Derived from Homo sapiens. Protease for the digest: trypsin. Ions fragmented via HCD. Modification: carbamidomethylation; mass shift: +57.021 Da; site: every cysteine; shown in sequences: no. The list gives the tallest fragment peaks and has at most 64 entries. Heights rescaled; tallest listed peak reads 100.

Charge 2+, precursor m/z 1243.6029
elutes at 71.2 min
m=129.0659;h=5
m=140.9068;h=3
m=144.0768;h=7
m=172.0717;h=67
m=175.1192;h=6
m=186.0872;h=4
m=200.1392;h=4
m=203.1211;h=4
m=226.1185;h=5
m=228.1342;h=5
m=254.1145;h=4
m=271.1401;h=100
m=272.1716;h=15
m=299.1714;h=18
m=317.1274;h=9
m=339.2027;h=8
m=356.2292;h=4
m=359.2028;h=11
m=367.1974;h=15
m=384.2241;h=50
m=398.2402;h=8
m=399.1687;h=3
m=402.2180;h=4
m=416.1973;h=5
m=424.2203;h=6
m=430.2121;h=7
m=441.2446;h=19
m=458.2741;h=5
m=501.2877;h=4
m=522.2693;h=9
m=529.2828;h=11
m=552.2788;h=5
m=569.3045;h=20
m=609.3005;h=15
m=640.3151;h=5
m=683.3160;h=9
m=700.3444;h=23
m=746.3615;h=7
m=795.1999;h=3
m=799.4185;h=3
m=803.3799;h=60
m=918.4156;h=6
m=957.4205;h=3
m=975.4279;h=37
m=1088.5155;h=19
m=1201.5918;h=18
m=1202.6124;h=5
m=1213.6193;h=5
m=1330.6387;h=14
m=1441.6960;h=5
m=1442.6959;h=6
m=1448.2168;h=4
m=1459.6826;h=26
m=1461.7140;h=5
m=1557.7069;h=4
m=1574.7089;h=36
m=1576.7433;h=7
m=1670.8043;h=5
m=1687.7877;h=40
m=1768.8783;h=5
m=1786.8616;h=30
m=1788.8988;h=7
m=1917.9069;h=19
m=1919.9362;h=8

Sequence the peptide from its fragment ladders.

A precursor at m/z 1243.6029 with charge 2+ means a neutral mass of 2485.191 Da.

Take water plus a proton (19.018) as the start and read the y series from the C-terminus:
y1 175.1192: +156.1014 = R
y2 272.1716: +97.0524 = P
y3 359.2028: +87.0312 = S
y4 522.2693: +163.0665 = Y
y5 609.3005: +87.0312 = S
y6 746.3615: +137.0610 = H
y7 803.3799: +57.0184 = G
y8 918.4156: +115.0357 = D
y9 975.4279: +57.0123 = G
y10 1088.5155: +113.0876 = L/I
y11 1201.5918: +113.0763 = L/I
y12 1330.6387: +129.0469 = E
y13 1459.6826: +129.0439 = E
y14 1574.7089: +115.0263 = D
y15 1687.7877: +113.0788 = L/I
y16 1786.8616: +99.0739 = V
y17 1917.9069: +131.0453 = M
Subtract the last y ion from the whole peptide (MH+): 568.29 = residues not identified by this step

b series (read from the N-terminus; start 1.007, a proton):
b 172.0717: +171.0644 = tentatively G + N, order unknown
b 271.1401: +99.0684 = V
b 384.2241: +113.0840 = L/I
b 441.2446: +57.0205 = G
b 569.3045: +128.0599 = Q
b 700.3444: +131.0399 = M
b 799.4185: +99.0741 = V

These steps get as far as {171.0644}VLGQMVLDEELLGDGHSYSPR, leaving the gaps open. Each L may be isoleucine.

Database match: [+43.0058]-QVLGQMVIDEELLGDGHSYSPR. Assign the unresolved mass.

171.0644: [+43.0058]-Q, 171.064 by calculation
Total: 2485.191 Da calculated, 2485.191 Da from the precursor.

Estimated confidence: very high
Ion assignments: 271.14: b2, 172.07: b1, 803.38: y7, 384.22: b3, 1687.79: y15, 975.43: y9, 1574.71: y14, 1786.86: y16, 1459.68: y13, 700.34: b6, 569.30: b5, 1917.91: y17, 441.24: b4, 1088.52: y10, 1201.59: y11, 299.17: int(LGQ), 367.20: b3-NH3, 609.30: y5, 272.17: y2, 1330.64: y12, 359.20: y3, 317.13: int(GQM), 683.32: b6-NH3, 522.27: y4, 398.24: int(VLGQ), 144.08: a1, 430.21: int(LGQM), 746.36: y6, 424.22: b4-NH3, 918.42: y8, 175.12: y1, 416.20: int(GQMV), 552.28: b5-NH3, 186.09: int(GQ), 254.11: b2-NH3, 356.23: a3, 799.42: b7, 957.42: y9-H2O